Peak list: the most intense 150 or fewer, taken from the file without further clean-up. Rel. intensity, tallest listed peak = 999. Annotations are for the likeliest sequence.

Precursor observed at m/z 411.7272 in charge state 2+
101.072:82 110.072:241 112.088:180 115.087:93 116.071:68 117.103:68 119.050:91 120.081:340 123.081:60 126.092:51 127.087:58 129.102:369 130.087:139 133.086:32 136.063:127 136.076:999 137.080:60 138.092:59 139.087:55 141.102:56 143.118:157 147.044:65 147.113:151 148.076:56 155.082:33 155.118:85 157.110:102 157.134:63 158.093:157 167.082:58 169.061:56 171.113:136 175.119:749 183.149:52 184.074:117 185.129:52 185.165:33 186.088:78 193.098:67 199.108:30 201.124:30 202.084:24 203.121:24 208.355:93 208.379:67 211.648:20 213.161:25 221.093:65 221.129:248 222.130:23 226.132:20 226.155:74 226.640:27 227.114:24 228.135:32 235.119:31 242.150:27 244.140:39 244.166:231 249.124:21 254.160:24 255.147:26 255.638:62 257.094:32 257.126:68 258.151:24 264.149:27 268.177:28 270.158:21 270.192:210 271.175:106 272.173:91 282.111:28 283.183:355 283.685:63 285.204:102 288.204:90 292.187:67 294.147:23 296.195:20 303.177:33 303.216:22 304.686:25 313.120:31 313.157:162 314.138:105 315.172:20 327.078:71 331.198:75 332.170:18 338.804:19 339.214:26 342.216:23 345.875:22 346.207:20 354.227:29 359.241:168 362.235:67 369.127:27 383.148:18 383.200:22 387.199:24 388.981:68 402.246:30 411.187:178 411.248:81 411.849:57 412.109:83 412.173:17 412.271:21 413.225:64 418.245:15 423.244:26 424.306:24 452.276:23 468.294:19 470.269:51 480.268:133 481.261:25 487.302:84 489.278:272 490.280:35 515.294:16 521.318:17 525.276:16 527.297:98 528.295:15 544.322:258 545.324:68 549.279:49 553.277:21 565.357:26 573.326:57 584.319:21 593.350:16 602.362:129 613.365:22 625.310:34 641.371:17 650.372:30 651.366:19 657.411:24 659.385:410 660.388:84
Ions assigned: y1 +R = 175.119 | y2 +I = 288.204 | y3 +N = 402.246 | y4 +S = 489.278 | y5 +I = 602.362 | y6 +G = 659.385 | b2 +YG = 221.093 | y1-18 = 157.110 | y1-17 = 158.093 | y2-18 = 270.192 | y2-17 = 271.175 | y6-18 = 641.371 | a2 = 193.098 | imm. R-17 = 112.088 | imm. Y = 136.076 | imm. Y M+1 = 137.080 | y4 M+1 = 490.280 | y6 M+1 = 660.388
Best hit: YGISNIR - very high
Mods: none; Calculated monoisotopic mass: 821.4396 Da; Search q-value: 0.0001; Protein: Phenylalanine--tRNA ligase alpha subunit (NCU05095, Q1K5N8); Protein positions: 488-494; Species: Neurospora crassa; Precursor neutral mass: 821.440 Da

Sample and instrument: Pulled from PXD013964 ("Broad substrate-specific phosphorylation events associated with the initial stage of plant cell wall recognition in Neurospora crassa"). The sample was taken from Neurospora crassa. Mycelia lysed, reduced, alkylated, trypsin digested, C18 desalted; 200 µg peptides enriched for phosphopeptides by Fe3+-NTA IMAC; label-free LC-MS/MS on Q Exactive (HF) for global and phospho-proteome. Sample conditions: strain: FGSC 2489; genotype: wild type; medium: Vogel's salts, pre-grown on 2% sucrose; treatment: cellobiose; dose: 0.5%; time: 2 minute; extract: IMAC phosphopeptide enrichment. Digestion: trypsin.